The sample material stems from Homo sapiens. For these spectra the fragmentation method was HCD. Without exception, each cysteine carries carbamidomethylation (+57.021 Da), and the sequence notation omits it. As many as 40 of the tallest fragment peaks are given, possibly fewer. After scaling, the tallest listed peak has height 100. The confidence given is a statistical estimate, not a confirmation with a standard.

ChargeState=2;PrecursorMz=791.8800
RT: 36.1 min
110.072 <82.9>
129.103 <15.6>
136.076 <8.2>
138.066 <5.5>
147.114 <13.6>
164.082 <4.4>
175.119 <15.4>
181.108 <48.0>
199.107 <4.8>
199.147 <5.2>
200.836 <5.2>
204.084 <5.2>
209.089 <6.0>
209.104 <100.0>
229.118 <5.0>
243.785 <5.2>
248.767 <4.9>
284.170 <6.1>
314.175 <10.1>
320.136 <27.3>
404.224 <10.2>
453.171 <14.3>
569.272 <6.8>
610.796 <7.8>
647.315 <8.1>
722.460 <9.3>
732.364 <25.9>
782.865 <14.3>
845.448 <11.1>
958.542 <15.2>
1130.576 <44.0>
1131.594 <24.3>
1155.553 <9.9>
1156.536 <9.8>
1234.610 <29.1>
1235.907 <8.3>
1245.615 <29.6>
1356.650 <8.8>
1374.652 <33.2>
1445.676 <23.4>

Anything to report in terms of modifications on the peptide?
Yes, it is modified: deamidation on N4.

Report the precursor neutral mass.
Applying (m/z − 1.00728) × 2 yields 1581.745 Da.

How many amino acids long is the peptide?
Number of residues: 14.

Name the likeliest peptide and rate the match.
{"HAEN[+0.9840]GDIIAQEQTR": "99%"}

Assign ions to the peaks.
{"110.07": "Imm-H", "175.12": "y(1)+", "181.11": "a(2)+", "209.10": "b(2)+", "229.12": "internal-DI", "320.14": "b(3)-H2O+", "404.22": "y(3)+", "453.17": "b(4)+", "732.36": "y(6)+", "782.87": "p-H2O++", "845.45": "y(7)+", "958.54": "y(8)+", "1130.58": "y(10)+", "1245.62": "y(11)+", "1356.65": "y(12)-H2O+", "1374.65": "y(12)+", "1445.68": "y(13)+"}

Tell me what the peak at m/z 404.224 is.
The ion observed at m/z 404.224 is y(3)+. It represents the last 3 residues (QTR), charge 1+.